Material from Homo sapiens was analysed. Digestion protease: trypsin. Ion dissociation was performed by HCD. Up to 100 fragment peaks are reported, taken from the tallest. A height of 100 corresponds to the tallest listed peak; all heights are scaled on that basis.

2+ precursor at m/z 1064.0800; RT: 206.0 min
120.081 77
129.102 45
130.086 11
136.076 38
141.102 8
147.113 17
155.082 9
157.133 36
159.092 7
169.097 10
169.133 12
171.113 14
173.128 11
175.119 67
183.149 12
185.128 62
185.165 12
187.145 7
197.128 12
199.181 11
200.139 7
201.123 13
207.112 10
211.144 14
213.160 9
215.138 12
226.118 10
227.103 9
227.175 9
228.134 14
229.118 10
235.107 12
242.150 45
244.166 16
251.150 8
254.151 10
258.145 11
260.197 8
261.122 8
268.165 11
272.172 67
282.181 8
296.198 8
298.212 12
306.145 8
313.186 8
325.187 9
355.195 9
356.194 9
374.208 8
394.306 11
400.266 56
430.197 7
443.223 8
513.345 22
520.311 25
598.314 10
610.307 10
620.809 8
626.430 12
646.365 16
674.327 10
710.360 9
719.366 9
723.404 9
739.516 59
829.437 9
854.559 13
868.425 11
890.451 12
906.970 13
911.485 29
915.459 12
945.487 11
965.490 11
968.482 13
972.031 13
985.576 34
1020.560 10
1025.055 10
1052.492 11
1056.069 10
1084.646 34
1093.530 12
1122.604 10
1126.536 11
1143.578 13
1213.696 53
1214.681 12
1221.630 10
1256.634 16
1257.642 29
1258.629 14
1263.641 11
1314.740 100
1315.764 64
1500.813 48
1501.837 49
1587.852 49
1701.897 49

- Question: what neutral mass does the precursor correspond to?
  The m/z less the proton mass (1.00728), all multiplied by 2, is 2126.145 Da.

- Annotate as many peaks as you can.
  175.119 y1 | 272.172 y2 | 400.266 y3 | 513.345 y4 | 626.430 y5 | 739.516 y6 | 985.576 y8 | 1084.646 y9 | 1213.696 y10 | 1314.740 y11 | 1500.813 y12 | 1587.852 y13 | 1701.897 y14 | 972.031 y16 2+ | 185.128 b2 | 298.212 b3 | 906.970 y15-NH3 2+ | 157.133 a2 | 199.181 int(IL-CO) | 201.123 int(EV-CO) | 227.175 int(IL) | 229.118 int(EV) | 242.150 int(LQ) | 356.194 int(LQN) | 443.223 int(LQNS) | 159.092 imm. W

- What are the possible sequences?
  AILQNSWTEVMDLILKPR
Chance of being right: 0.99
Also possible: none close

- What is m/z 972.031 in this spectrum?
  Ion y16 2+ is the peak at m/z 972.031: the last 16 residues (LQNSWTEVMDLILKPR), charge 2+.

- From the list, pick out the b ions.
  b2 and b3.

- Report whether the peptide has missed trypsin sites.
  It has none.